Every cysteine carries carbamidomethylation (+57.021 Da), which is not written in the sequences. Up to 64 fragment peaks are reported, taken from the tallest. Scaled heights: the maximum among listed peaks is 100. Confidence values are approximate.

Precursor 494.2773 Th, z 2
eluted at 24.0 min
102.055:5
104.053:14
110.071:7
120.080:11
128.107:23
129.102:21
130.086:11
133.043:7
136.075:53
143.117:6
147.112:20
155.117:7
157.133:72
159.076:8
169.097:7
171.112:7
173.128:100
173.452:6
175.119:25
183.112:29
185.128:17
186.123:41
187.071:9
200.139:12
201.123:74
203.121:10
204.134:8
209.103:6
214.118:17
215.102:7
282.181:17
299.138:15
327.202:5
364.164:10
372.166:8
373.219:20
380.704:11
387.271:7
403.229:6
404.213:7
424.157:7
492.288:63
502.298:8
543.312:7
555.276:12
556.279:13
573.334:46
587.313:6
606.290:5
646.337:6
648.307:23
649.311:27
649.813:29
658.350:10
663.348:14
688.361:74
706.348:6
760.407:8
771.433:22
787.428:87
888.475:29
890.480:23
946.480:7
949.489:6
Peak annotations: 175.119 [y1 +R]; 387.271 [y3 +IV]; 573.334 [y5 +GE]; 688.361 [y6 +D]; 787.428 [y7 +V]; 888.475 [y8 +T]; 201.123 [b2 +VT]; 183.112 [b2-H2O]; 282.181 [b3-H2O]; 173.128 [a2]; 102.055 [immonium E]
Likeliest peptide: VTVDGEIVR, confident
Modified residues: none | Mass error: +0.4 ppm | Intensity explained: 38% | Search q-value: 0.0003 | Taxon: Escherichia coli | Neutral mass: 986.540 Da | Order taken from the database: G5-E6, I7-V8

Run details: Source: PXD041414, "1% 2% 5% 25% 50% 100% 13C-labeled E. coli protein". The sample derives from Escherichia coli. The sample: material: cells; medium: M9 minimal medium with glucose; extract: TCA-acetone protein extract, FASP tryptic digest; treatment: 13C-glucose labelling; dose: 5% 13C atom abundance. The proteins had been digested by trypsin. Tandem mass spectra were obtained on Orbitrap Fusion by means of HCD fragmentation.